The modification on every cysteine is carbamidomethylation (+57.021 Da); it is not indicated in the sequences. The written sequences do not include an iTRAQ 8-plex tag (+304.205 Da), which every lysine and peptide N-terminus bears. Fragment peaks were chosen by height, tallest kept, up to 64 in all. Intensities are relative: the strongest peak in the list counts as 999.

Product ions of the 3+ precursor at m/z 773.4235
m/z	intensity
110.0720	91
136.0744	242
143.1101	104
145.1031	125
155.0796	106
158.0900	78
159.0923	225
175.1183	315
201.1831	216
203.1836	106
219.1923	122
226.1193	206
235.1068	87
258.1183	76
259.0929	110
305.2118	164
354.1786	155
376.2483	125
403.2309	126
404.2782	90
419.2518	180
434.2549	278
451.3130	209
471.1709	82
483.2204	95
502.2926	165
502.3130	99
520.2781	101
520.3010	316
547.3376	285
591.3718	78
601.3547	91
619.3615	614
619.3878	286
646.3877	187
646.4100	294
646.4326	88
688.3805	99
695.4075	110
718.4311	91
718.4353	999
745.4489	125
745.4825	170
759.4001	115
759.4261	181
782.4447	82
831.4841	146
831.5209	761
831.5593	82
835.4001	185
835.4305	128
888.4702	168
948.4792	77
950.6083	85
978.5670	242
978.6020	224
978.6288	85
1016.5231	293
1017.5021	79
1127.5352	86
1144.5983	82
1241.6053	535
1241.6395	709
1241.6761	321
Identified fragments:
175.12  y1 +R
403.23  y3 +VE
502.29  y4 +V
688.38  y5 +W
759.43  y6 +A
888.47  y7 +E
1016.52  y8 +Q
1241.64  y10 +PQ
419.25  b1 +N
520.30  b2 +T
619.36  b3 +V
718.44  b4 +V
831.52  b5 +L
978.60  b6 +F
158.09  y1-NH3
1127.54  y9-NH3
601.35  b3-H2O
591.37  a3
226.12  int. PQ
354.18  int. PQQ
483.22  int. PQQE
159.09  imm W
305.21  cleaved tag
Top candidate: NTVVLFVPQQEAWVVER
P(correct): 0.99
Modifications: only the fixed ones; Chemical formula: C100[13C]7H168N27[15N]O29; Explained intensity: 50%; Bonds covered: 14 of 16; Protein match: Band 7 domain-containing protein (STOML2, A0ABI7WVI0); Order not shown by the fragments: P8-Q9, V15-E16

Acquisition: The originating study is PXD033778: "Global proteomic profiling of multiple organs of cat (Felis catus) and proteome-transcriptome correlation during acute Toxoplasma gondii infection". This one is from Felis catus. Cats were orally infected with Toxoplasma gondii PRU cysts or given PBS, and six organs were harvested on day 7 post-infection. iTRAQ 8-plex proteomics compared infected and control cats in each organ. Conditions of this sample: time: 7 days post-infection. Enzyme used for proteolysis: trypsin. The measurements were made on TripleTOF 5600.